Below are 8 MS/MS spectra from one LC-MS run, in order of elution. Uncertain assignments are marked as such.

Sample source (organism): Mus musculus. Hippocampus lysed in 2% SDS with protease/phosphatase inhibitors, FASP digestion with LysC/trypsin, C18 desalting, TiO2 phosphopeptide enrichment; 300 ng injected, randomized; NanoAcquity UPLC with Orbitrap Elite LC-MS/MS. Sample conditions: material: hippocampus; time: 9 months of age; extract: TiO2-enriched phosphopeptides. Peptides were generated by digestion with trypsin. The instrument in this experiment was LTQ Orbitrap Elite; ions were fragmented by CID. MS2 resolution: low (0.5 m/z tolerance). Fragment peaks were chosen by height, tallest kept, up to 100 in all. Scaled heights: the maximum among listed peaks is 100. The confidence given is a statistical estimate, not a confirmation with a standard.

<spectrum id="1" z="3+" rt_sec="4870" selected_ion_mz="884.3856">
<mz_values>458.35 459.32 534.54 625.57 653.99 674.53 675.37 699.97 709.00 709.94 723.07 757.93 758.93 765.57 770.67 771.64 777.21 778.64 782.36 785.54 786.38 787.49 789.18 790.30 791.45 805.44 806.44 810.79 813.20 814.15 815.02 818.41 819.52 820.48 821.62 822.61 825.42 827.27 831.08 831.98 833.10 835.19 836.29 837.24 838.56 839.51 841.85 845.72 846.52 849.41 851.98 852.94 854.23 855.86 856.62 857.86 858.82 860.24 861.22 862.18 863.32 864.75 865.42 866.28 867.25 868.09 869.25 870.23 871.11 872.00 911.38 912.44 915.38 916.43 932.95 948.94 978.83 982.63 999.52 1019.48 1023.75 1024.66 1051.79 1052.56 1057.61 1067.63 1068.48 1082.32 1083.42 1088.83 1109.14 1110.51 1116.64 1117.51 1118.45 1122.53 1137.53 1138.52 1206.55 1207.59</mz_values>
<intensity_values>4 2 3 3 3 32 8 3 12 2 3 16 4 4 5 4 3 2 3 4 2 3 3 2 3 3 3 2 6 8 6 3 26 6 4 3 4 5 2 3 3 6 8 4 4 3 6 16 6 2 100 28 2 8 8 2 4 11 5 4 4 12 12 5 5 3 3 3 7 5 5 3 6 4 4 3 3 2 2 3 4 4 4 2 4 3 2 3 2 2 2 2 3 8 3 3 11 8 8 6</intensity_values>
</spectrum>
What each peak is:
- 851.98: p-H3PO4+++
- 674.53: y12++
- 757.93: y13++
- 709.00: y13-H3PO4++
- 860.24: b14-H2O++ or b14-NH3++
- 1137.53: b9+
- 1206.55: b10-H3PO4+
- 1138.52: b9+ isotope
- 915.38: y8+
- 1207.59: b10-H3PO4+ isotope
- 911.38: b7+
- 916.43: y8+ isotope
- 912.44: b7+ isotope
- 818.41: y7+
- 782.36: b6+
Likeliest peptide: LTRS(ph)PFEIIS(ph)PPAS(ph)PPEMTGQR
Conf.: fairly confident, 85%
Alternatives: LT(ph)RSPFEIIS(ph)PPAS(ph)PPEMTGQR (doubtful, 10%)
Modifications: phosphorylation on S4, phosphorylation on S10 and phosphorylation on S14 | Calculated mass: 2650.1305 Da | Protein: Microtubule-associated protein 1A (Map1a, Q9QYR6) | Taxon: Mus musculus | Residues the ladder does not order: L1-F6, P11-S14, P16-R22

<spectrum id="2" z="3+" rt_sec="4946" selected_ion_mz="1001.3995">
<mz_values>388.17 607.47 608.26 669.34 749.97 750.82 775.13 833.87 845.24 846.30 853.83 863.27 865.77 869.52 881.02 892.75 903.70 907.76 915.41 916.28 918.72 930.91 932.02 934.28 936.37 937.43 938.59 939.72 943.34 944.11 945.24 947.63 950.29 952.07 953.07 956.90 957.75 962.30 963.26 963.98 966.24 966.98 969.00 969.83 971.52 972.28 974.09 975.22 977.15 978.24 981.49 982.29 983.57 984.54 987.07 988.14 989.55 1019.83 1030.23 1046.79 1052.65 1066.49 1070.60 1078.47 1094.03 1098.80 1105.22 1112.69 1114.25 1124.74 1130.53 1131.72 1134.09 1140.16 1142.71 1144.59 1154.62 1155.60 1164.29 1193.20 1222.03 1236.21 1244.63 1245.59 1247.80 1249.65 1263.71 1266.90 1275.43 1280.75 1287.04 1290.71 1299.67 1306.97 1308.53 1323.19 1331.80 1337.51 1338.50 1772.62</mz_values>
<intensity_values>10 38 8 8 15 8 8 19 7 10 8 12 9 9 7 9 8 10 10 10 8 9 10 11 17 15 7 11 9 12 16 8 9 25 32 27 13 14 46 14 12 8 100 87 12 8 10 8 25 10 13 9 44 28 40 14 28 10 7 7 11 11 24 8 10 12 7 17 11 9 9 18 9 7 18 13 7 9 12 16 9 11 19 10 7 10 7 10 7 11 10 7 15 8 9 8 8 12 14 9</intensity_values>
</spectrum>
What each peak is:
- 969.00: p-H3PO4+++
- 987.07: y18++
- 607.47: y11++
- 1070.60: y19++
- 1142.71: y21++
- 1193.20: y22++
- 749.97: y14++
- 1337.51: b12+
- 863.27: b8+
- 944.11: b17++
- 1114.25: y20++
- 846.30: b16-H3PO4++ or b8-NH3+
- 388.17: y4+
- 1266.90: y23++
- 1030.23: b9+
- 881.02: y16-H2O++
Likeliest peptide: GYSYFTGSS(ph)PPLS(ph)PSTPSES(ph)PTFSPGK
Conf.: tentative, 60%
Alternatives: GYSYFTGSS(ph)PPLSPSTPSES(ph)PTFS(ph)PGK (doubtful, 5%)

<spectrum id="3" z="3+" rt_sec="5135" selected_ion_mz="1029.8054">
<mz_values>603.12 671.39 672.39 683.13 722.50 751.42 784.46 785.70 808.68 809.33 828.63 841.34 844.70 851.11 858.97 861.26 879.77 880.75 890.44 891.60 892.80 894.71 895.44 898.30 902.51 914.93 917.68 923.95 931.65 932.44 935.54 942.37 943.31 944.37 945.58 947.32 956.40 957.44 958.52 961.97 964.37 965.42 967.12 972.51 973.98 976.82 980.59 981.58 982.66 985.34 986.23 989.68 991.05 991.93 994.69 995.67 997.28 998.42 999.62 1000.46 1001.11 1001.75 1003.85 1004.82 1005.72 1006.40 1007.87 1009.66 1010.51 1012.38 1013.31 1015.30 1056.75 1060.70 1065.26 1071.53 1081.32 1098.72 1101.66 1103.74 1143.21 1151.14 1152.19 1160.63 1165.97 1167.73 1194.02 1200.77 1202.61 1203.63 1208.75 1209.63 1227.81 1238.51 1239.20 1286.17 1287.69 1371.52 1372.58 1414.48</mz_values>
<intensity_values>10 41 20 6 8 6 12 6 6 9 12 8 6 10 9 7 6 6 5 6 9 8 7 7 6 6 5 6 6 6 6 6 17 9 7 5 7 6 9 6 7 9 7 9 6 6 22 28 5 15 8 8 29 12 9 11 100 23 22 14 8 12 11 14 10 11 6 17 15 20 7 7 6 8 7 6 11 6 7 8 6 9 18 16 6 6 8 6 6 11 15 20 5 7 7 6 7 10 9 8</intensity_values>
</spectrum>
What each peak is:
- 671.39: y6+
- 672.39: y6+ isotope
- 943.31: y16++
- 828.63: y14++
- 784.46: y7+
- 1203.63: b10+
- 1371.52: y11+
- 892.80: y15++
- 1372.58: y11+ isotope
- 809.33: b14++
- 858.97: b15++
- 1414.48: b24++ or b12-H2O+
- 861.26: b7+
Likeliest peptide: ETEN(deam)EEQTQLTQNAVSC(cam)PY(ph)LPSNLLK
Conf.: doubtful, 25%
Alternatives: ETENEEQTQLTQN(deam)AVSC(cam)PY(ph)LPSNLLK (doubtful, 20%); ETENEEQ(deam)TQLTQNAVSC(cam)PY(ph)LPSNLLK (doubtful, 10%); ETENEEQTQLTQNAVS(ph)C(cam)PYLPSNLLK as its M+1 isotope (doubtful, 10%)

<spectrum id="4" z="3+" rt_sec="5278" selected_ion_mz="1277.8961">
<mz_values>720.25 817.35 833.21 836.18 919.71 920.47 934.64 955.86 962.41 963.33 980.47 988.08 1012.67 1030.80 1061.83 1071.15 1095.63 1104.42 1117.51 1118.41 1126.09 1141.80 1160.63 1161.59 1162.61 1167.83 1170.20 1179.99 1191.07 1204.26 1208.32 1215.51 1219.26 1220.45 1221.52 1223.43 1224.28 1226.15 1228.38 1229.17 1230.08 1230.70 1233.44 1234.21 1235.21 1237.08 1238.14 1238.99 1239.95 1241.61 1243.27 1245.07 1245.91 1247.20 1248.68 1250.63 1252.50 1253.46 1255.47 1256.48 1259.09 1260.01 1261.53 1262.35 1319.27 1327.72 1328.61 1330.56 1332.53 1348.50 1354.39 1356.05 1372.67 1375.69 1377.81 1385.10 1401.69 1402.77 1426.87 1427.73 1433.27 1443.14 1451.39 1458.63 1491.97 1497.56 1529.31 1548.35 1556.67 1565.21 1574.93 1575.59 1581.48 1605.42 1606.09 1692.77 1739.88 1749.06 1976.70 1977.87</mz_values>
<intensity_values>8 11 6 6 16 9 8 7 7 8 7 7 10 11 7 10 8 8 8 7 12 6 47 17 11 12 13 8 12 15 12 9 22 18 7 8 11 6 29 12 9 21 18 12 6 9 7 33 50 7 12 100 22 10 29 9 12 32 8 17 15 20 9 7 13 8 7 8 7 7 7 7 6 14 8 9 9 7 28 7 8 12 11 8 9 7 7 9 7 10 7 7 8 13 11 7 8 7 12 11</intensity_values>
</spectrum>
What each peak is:
- 1245.07: p-H3PO4+++
- 1160.63: y10+
- 1426.87: y25++
- 1219.26: y21++
- 1230.70: b22-H3PO4++
- 1161.59: y10+ isotope
- 919.71: y16++
- 1375.69: b24-H2O++
- 1170.20: y21-H3PO4++
- 1319.27: y23++
- 1605.42: y28++
- 1126.09: y19++
- 817.35: y7+
- 1012.67: y18-H3PO4++
- 1401.69: y12+
- 1215.51: b21++
- 1739.88: y16-H3PO4+
- 934.64: y17-H3PO4++
- 1377.81: y25-H3PO4++
- 720.25: b6-NH3+
- 962.41: b8-NH3+
- 1402.77: y12+ isotope
- 1061.83: y18++
- 1141.80: y20-H3PO4++
Likeliest peptide: QSNYEDLESQAEGEERQPS(ph)GDQLPFVMEELPAK as its M+1 isotope
Conf.: tentative, 45%
Alternatives: QSN(deam)YEDLESQAEGEERQPS(ph)GDQLPFVMEELPAK (doubtful, 25%); Q(deam)SNYEDLESQAEGEERQPS(ph)GDQLPFVMEELPAK (doubtful, 5%)

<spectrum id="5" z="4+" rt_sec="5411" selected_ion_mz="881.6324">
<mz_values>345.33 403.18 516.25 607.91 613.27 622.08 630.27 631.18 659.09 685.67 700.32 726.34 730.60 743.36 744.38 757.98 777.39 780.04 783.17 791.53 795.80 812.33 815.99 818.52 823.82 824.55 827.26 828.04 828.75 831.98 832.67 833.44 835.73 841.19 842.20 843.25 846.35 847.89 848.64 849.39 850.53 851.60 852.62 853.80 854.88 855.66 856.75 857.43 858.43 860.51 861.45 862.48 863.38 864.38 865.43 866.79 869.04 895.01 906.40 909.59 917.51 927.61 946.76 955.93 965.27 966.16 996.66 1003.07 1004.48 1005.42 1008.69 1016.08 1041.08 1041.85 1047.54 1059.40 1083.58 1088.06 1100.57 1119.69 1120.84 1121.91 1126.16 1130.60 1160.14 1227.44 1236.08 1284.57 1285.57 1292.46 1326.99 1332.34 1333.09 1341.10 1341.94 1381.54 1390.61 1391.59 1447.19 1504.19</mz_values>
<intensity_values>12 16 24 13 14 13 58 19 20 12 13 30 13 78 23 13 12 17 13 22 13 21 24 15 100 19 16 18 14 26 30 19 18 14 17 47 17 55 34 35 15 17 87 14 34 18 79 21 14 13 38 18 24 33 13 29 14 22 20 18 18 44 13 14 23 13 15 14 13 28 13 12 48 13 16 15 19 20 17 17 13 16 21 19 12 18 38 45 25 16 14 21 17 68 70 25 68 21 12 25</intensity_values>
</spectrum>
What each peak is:
- 856.75: p-H3PO4++++
- 743.36: y6+
- 1341.94: b24-H3PO4++
- 1390.61: b24++
- 1341.10: b23++
- 630.27: y5+
- 1284.57: b22++
- 726.34: y6-NH3+
- 1005.42: b9+
- 1504.19: b26++
- 815.99: b15++
- 516.25: y4+
- 744.38: y6+ isotope
- 631.18: y5+ isotope
- 403.18: y3+
- 613.27: y5-NH3+
- 946.76: y15++
- 1004.48: y16++
- 1447.19: b25++
Likeliest peptide: KSPDLGEYDPLTQADS(ph)DES(ph)EDDLVLNLQQK as its M+1 isotope
Conf.: tentative, 45%
Alternatives: KS(ph)PDLGEYDPLTQADSDES(ph)EDDLVLNLQQK as its M+1 isotope (doubtful, 15%); KSPDLGEYDPLT(ph)QADSDES(ph)EDDLVLNLQQK as its M+1 isotope (doubtful, 10%); KS(ph)PDLGEYDPLTQADS(ph)DESEDDLVLNLQQK as its M+1 isotope (doubtful, 5%)

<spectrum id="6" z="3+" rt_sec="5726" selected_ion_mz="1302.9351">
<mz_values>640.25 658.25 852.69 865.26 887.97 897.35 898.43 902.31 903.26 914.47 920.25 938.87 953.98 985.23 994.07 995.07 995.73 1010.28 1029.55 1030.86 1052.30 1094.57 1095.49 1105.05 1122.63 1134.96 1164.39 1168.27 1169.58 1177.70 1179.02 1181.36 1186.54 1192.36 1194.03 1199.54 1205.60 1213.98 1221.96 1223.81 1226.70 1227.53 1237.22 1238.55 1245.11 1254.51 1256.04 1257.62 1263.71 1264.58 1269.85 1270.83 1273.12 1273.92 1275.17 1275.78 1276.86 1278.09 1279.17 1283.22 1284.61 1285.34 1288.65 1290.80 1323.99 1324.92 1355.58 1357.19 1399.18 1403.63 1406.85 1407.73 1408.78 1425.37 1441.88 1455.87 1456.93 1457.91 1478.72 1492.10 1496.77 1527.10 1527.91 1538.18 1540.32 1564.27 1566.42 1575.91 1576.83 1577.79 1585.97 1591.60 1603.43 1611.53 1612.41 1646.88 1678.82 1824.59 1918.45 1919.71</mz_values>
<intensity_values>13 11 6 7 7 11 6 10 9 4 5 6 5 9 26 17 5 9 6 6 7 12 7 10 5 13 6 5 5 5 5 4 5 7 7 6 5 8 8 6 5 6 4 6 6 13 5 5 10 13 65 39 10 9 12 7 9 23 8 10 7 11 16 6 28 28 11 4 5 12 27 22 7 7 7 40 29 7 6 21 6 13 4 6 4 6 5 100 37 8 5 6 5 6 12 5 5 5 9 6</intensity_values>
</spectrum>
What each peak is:
- 1269.85: p-H3PO4+++
- 1455.87: y27++
- 1323.99: y25++
- 1406.85: y27-H3PO4++ or y26++
- 994.07: y18++
- 1288.65: y11-H2O+
- 1527.10: y29++
- 1275.17: y24++
- 1403.63: y12+
- 1094.57: y9+
- 658.25: b7-H3PO4+
- 897.35: b10-H3PO4+
- 1918.45: b19+
- 1095.49: y9+ isotope
- 1029.55: y19++
- 898.43: b10-H3PO4+ isotope
- 1226.70: y23++
Likeliest peptide: S(ph)DSDEAAPAAPS(ph)PPPSPLAPSPSTNPLVDVELESFKK as its M+2 isotope
Conf.: tentative, 55%
Alternatives: SDS(ph)DEAAPAAPS(ph)PPPSPLAPSPSTNPLVDVELESFKK as its M+2 isotope (doubtful, 25%); S(ph)DSDEAAPAAPS(ph)PPPSPLAPSPSTN(deam)PLVDVELESFKK as its M+1 isotope (doubtful, 10%)
Protein: Mitogen-activated protein kinase kinase kinase 10 (Map3k10, Q66L42) | Taxon: Mus musculus

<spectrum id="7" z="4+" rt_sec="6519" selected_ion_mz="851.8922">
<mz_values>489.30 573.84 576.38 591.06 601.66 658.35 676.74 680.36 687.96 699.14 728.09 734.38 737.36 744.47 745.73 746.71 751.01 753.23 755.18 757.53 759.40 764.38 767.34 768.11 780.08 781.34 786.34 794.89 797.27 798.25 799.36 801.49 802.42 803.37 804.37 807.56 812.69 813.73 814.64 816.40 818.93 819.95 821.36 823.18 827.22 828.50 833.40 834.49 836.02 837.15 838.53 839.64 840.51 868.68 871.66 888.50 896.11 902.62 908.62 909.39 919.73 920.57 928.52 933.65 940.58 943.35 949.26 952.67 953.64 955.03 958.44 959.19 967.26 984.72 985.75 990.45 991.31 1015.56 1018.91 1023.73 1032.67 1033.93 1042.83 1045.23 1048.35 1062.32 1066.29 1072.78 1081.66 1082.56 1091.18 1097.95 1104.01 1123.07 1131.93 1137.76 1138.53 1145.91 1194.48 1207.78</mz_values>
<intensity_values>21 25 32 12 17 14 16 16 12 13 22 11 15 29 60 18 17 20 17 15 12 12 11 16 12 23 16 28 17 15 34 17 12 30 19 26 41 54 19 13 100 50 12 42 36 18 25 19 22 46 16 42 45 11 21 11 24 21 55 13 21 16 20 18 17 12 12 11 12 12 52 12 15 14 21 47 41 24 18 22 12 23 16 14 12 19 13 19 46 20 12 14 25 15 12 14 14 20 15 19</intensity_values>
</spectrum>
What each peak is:
- 745.73: b13++ or b14-H3PO4++
- 908.62: y18++
- 958.44: y19++
- 990.45: y10+
- 827.22: p-H3PO4++++
- 576.38: y6+
- 807.56: y16++
- 896.11: b16++
- 1023.73: y20++
- 489.30: y5+
- 1207.78: b22++
- 1137.76: y22++
Likeliest peptide: HLS(ph)NVS(ph)STGSIDMVDSPQLATLADEVSASLAK as its M+1 isotope
Conf.: doubtful, 10%
Alternatives: HLS(ph)NVSSTGS(ph)IDMVDSPQLATLADEVSASLAK as its M+1 isotope (doubtful, 10%); HLS(ph)NVSS(ph)TGSIDMVDSPQLATLADEVSASLAK as its M+1 isotope (doubtful, 10%); HLSNVS(ph)S(ph)TGSIDMVDSPQLATLADEVSASLAK as its M+1 isotope (doubtful, 10%)

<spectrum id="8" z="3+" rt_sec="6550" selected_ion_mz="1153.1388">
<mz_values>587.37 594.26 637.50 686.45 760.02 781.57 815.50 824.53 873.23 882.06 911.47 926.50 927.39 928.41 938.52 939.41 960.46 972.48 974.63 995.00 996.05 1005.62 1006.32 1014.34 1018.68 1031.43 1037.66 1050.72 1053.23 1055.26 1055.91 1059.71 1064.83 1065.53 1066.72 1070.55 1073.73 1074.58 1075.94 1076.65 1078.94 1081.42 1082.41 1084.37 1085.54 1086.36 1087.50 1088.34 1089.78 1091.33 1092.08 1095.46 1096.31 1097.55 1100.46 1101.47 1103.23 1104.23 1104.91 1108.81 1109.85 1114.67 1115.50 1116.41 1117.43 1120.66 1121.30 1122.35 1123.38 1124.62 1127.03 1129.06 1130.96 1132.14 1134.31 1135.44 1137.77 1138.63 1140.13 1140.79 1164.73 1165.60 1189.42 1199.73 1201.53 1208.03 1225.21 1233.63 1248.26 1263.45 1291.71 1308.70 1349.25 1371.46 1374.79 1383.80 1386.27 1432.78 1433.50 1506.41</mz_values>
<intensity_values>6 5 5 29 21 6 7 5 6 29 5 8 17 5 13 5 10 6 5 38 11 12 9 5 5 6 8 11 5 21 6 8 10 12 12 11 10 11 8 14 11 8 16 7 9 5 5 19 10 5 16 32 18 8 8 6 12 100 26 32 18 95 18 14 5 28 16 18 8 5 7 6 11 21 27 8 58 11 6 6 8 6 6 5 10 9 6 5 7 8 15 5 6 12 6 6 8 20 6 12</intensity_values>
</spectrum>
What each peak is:
- 995.00: y17++ or b17-H3PO4++
- 882.06: y15++
- 686.45: y12++ or b12-H3PO4++
- 1120.66: p-H3PO4+++
- 760.02: y13++
- 1432.78: y24++
- 927.39: y8+
- 1291.71: y22++
- 938.52: y16++
- 1371.46: b12-H3PO4+ or y12+
- 1506.41: y25++
- 1164.73: y20++
- 1081.42: y27+++
- 1059.71: y18++
- 1248.26: y21++
- 1383.80: y24-H3PO4++
- 1349.25: y23++
- 824.53: y14++
- 594.26: b5+
Likeliest peptide: ESETFS(ph)DSS(ph)PIEIIDEFPTFVSAKDDS(ph)PK
Conf.: tentative, 45%
Alternatives: ESETFS(ph)DS(ph)SPIEIIDEFPTFVSAKDDS(ph)PK (doubtful, 20%); ESETFSDS(ph)S(ph)PIEIIDEFPTFVSAKDDS(ph)PK (doubtful, 5%); ESETFS(ph)DSS(ph)PIEIIDEFPTFVS(ph)AKDDSPK (doubtful, 5%)